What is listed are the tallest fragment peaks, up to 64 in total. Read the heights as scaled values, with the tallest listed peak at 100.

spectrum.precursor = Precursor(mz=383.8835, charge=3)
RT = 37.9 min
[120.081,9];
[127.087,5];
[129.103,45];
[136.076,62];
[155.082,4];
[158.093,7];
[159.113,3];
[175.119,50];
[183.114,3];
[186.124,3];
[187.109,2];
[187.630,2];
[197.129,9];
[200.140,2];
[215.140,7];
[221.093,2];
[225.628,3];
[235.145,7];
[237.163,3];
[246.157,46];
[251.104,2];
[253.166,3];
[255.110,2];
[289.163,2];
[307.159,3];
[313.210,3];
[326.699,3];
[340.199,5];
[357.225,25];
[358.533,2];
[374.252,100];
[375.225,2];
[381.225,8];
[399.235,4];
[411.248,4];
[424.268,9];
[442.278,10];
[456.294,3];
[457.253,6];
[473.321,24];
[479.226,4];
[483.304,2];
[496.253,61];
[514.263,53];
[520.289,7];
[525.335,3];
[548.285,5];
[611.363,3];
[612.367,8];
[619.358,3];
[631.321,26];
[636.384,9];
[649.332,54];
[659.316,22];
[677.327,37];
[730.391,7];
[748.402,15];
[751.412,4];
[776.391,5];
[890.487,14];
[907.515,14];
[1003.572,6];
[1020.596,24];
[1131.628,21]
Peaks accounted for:
  374.25 y3
  136.08 Y immonium
  496.25 b4-H2O
  649.33 a5
  514.26 b4
  175.12 y1
  246.16 y2
  677.33 b5
  357.23 y3-NH3
  473.32 y4
  1020.60 y8
  659.32 b5-H2O
  748.40 a6
  907.52 y7
  890.49 y7-NH3
  636.38 y5
  381.23 b3-H2O
  215.14 a2
  158.09 y1-NH3
  1003.57 y8-NH3
  776.39 b6
  548.29 LRDY internal
  399.24 b3
  751.41 y6
  237.16 y4++
  619.36 y5-NH3
  456.29 y4-NH3
  200.14 KA internal
  187.63 y3++
Possible peptides:
1. ELRDYVKAR	99%
Modifications: none
Molecular formula: C50H84N16O15
Monoisotopic mass: 1148.6302 Da
Precursor error: -1.3 ppm
Bond coverage: 8 of 8
From protein: Cytoplasmic dynein 1 heavy chain 1 (DYNC1H1, Q14204)
Position in protein: 2888-2896
Taxon: Homo sapiens
Stretches of unproven order: none

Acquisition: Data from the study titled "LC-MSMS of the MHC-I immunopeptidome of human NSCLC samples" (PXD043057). Sample: Homo sapiens. Recorded for this sample: material: lung tumor tissue; clinical group: non-small cell lung carcinoma; extract: MHC class I immunoprecipitation (W6/32), eluted peptides. Protease digestion: not performed. Spectra were acquired on orbitrap.